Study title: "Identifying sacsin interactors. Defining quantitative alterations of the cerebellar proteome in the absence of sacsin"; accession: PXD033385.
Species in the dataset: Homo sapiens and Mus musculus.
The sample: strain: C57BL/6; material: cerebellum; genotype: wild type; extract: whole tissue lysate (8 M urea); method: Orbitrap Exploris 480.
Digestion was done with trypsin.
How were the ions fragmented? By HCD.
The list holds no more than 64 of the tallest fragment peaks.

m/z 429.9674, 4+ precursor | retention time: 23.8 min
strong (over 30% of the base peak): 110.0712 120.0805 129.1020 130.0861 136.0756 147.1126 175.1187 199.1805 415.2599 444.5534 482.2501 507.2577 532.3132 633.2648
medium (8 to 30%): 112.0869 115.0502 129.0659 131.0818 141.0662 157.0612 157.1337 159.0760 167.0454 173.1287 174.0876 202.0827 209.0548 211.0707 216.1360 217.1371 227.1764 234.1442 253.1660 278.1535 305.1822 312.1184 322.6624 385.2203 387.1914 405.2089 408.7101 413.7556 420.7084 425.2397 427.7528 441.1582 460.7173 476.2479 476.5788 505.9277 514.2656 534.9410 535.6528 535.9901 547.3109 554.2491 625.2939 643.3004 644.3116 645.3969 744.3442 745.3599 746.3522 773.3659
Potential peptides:
1) NSAIRPSAFEHTQMK, 0.99
Monoisotopic mass: 1715.8413 Da
Error: -0.5 ppm
Share of listed intensity explained: 44%
Backbone bonds with an ion: 10 of 14
From protein: B-cell receptor-associated protein 29 (Bcap29, Q61334)
Residues whose order the peaks leave open: R5-A8, T12-Q13
Fragment annotation:
147.1126 y1+
278.1535 y2+
507.2577 y4+
644.3116 y5+
322.6624 y5++
773.3659 y6+
460.7173 y7++
444.5534 y11+++
482.2501 y12+++
505.9277 y13+++
534.9410 y14+++
202.0827 b2+
129.1020 y1-H2O+
130.0861 y1-NH3+
174.0876 a2+
110.0712 immonium H
112.0869 immonium R-NH3
120.0805 immonium F